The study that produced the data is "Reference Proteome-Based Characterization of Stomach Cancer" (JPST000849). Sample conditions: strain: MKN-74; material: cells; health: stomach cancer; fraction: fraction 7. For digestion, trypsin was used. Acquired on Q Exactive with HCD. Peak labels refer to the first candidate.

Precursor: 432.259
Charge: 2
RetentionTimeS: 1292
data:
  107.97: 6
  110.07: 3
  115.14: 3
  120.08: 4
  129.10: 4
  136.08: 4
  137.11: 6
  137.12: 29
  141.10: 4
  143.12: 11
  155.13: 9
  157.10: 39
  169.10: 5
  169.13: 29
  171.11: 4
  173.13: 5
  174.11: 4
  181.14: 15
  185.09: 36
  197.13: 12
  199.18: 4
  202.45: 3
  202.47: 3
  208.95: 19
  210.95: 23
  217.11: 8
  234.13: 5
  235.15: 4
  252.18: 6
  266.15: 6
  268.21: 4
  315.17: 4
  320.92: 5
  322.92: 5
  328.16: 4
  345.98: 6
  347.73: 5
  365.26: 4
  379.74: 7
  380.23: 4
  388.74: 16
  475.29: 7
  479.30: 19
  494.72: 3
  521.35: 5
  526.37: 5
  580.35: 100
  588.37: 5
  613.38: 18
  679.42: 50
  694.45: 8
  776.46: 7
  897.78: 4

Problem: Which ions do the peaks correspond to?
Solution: 181.14 y1 | 252.18 y2 | 365.26 y3 | 479.30 y4 | 580.35 y5 | 679.42 y6 | 388.74 y7^2 | 185.09 b2 | 235.15 y2-17 | 379.74 y7-18^2 | 266.15 b3-18 | 157.10 a2 | 169.13 int. PV-28 | 197.13 int. PV

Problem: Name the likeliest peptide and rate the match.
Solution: SPVTNIAR[+6.0201] (0.99)

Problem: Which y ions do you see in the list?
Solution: y1, y2, y3, y4, y5, y6 and y7.

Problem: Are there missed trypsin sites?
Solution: Count: 0.

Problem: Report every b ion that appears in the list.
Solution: b2.